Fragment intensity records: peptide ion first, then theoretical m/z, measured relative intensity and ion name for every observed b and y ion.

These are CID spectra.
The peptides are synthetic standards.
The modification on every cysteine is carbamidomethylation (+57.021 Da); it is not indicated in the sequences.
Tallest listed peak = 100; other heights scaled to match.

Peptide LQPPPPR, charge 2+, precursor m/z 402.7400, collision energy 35
175.119   1 "y1"
233.642   1 "y4++"
242.150   51 "b2"
272.172   1 "y2"
282.169   100 "y5++"
339.203   1 "b3"
346.198   1 "y6++"
369.224   1 "y3"
436.255   1 "b4"
466.277   1 "y4"
533.308   1 "b5"
563.330   85 "y5"
630.361   1 "b6"
691.389   1 "y6"

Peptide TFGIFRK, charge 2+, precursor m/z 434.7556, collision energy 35
147.113   1 "y1"
249.123   18 "b2"
282.187   1 "y4++"
303.214   2 "y2"
306.145   9 "b3"
310.698   14 "y5++"
361.703   1 "b6++"
384.232   16 "y6++"
419.229   3 "b4"
450.282   21 "y3"
563.366   6 "y4"
566.297   1 "b5"
620.388   100 "y5"
722.398   4 "b6"
767.456   1 "y6"

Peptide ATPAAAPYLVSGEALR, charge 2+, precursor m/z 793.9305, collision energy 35
270.145   1 "b3"
288.203   1 "y2"
341.182   1 "b4"
359.240   1 "y3"
412.219   3 "b5"
422.748   1 "y8++"
483.256   10 "b6"
488.283   1 "y4"
545.304   3 "y5"
552.806   1 "y10++"
580.309   1 "b7"
588.325   1 "y11++"
623.843   1 "y12++"
632.336   5 "y6"
707.888   100 "y14++"
731.405   3 "y7"
743.372   1 "b8"
758.412   1 "y15++"
844.489   1 "y8"
856.456   1 "b9"
955.525   3 "b10"
1007.552   1 "y9"
1042.557   2 "b11"
1099.578   1 "b12"
1104.605   47 "y10"
1175.642   13 "y11"
1228.621   1 "b13"
1246.679   4 "y12"
1299.658   1 "b14"
1317.716   1 "y13"
1412.742   1 "b15"
1414.769   1 "y14"

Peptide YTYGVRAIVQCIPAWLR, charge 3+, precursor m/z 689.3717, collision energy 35
265.118   2 "b2"
273.163   1 "y4++"
288.203   2 "y2"
321.690   6 "y5++"
378.232   3 "y6++"
406.208   1 "b7++"
428.182   6 "b3"
458.247   4 "y7++"
474.282   4 "y3"
512.285   6 "b9++"
522.276   10 "y8++"
571.811   10 "y9++"
576.314   36 "b10++"
584.271   10 "b5"
628.353   9 "y10++"
642.372   100 "y5"
656.329   34 "b11++"
712.871   36 "b12++"
740.373   4 "b6"
741.922   7 "y12++"
755.456   11 "y6"
761.398   3 "b13++"
791.456   8 "y13++"
796.916   3 "b14++"
811.410   5 "b7"
819.967   8 "y14++"
889.956   4 "b15++"
901.498   43 "y15++"
915.487   8 "y7"
924.494   8 "b8"
946.498   4 "b16++"
1023.562   10 "b9"
1043.546   6 "y8"
1142.614   3 "y9"
1151.621   8 "b10"
1311.651   1 "b11"
1326.735   1 "y11"
1424.735   3 "b12"

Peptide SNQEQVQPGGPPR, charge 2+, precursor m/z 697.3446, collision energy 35
272.172   1 "y2"
330.141   1 "b3"
354.693   1 "y7++"
369.224   9 "y3"
426.246   4 "y4"
459.183   4 "b4"
468.257   2 "y9++"
483.267   3 "y5"
580.320   100 "y6"
587.242   8 "b5"
596.807   5 "y11++"
686.310   15 "b6"
708.379   31 "y7"
807.447   11 "y8"
814.369   42 "b7"
911.422   1 "b8"
935.506   8 "y9"
968.443   2 "b9"
1025.465   8 "b10"
1064.548   6 "y10"
1122.517   1 "b11"
1192.607   1 "y11"
1219.570   1 "b12"

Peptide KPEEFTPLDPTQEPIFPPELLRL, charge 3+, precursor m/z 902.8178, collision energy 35
257.689   1 "y4++"
288.203   3 "y2"
316.158   1 "b5++"
322.211   1 "y5++"
355.198   1 "b3"
370.737   1 "y6++"
401.287   3 "y3"
415.208   1 "b7++"
419.263   20 "y7++"
484.240   1 "b4"
492.797   6 "y8++"
514.371   6 "y4"
529.264   2 "b9++"
577.790   1 "b10++"
597.866   40 "y10++"
628.314   2 "b11++"
631.309   5 "b5"
643.414   3 "y5"
662.387   3 "y11++"
692.343   7 "b12++"
726.417   2 "y12++"
732.356   17 "b6"
740.466   13 "y6"
756.864   49 "b13++"
805.391   5 "b14++"
825.467   31 "y14++"
829.409   3 "b7"
837.519   100 "y7"
861.933   23 "b15++"
882.980   8 "y15++"
935.467   51 "b16++"
939.522   1 "y16++"
942.493   10 "b8"
984.588   36 "y8"
988.049   21 "y17++"
1032.520   1 "b18++"
1038.572   3 "y18++"
1057.520   29 "b9"
1097.041   3 "b19++"
1097.672   10 "y9"
1153.583   8 "b20++"
1154.573   3 "b10"
1176.628   1 "y20++"
1194.724   53 "y10"
1210.125   18 "b21++"
1241.149   1 "y21++"
1255.620   5 "b11"
1289.676   1 "y22++"
1323.767   7 "y11"
1383.679   5 "b12"
1451.826   1 "y12"
1512.722   20 "b13"
1552.873   1 "y13"
1649.926   1 "y14"
1722.859   2 "b15"
1764.953   1 "y15"
1869.927   5 "b16"

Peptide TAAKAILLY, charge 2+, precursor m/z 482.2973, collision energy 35
173.092   7 "b2"
182.081   43 "y1"
222.134   1 "b5++"
244.129   1 "b3"
295.165   19 "y2"
335.218   2 "b7++"
360.736   1 "y6++"
372.224   2 "b4"
391.760   30 "b8++"
396.255   1 "y7++"
408.249   10 "y3"
443.261   2 "b5"
521.333   1 "y4"
556.345   15 "b6"
592.370   1 "y5"
669.429   36 "b7"
720.465   3 "y6"
782.513   100 "b8"
791.503   24 "y7"
862.540   1 "y8"

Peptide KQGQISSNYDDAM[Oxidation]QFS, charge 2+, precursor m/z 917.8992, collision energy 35
257.161   1 "b2"
314.182   2 "b3"
381.177   5 "y3"
422.220   1 "b8++"
442.241   5 "b4"
528.212   8 "y4"
555.325   29 "b5"
561.265   1 "b10++"
599.249   4 "y5"
642.357   12 "b6"
654.297   2 "b12++"
714.276   5 "y6"
727.814   10 "b13++"
729.389   11 "b7"
791.844   47 "b14++"
829.303   10 "y7"
843.432   24 "b8"
865.378   100 "b15++"
992.367   12 "y8"
1006.495   30 "b9"
1106.410   9 "y9"
1121.522   26 "b10"
1193.442   12 "y10"
1236.549   19 "b11"
1280.474   25 "y11"
1307.586   26 "b12"
1393.558   7 "y12"
1454.622   29 "b13"
1521.616   1 "y13"
1578.638   6 "y14"
1582.680   3 "b14"
1706.696   1 "y15"
1729.749   1 "b15"

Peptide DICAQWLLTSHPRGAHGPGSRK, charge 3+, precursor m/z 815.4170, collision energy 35
301.174   1 "y6++"
303.214   1 "y2"
389.149   10 "b3"
390.246   3 "y3"
405.222   3 "y8++"
433.733   2 "y9++"
447.267   4 "y4"
460.186   6 "b4"
544.320   5 "y5"
560.310   36 "y11++"
588.245   4 "b5"
601.342   8 "y6"
628.840   48 "y12++"
663.319   10 "b11++"
672.356   18 "y13++"
711.845   6 "b12++"
722.879   59 "y14++"
738.401   12 "y7"
774.324   20 "b6"
779.422   69 "y15++"
809.438   9 "y8"
818.407   3 "b14++"
835.964   63 "y16++"
853.925   5 "b15++"
866.459   7 "y9"
887.408   14 "b7"
922.455   13 "b16++"
929.003   91 "y17++"
950.965   15 "b17++"
993.032   100 "y18++"
1000.492   89 "b8"
1028.551   88 "y19++"
1071.519   3 "b20++"
1108.566   91 "y20++"
1149.569   32 "b21++"
1165.108   1 "y21++"
1188.572   3 "b10"
1256.672   3 "y12"
1325.631   7 "b11"
1343.704   1 "y13"
1706.843   1 "b15"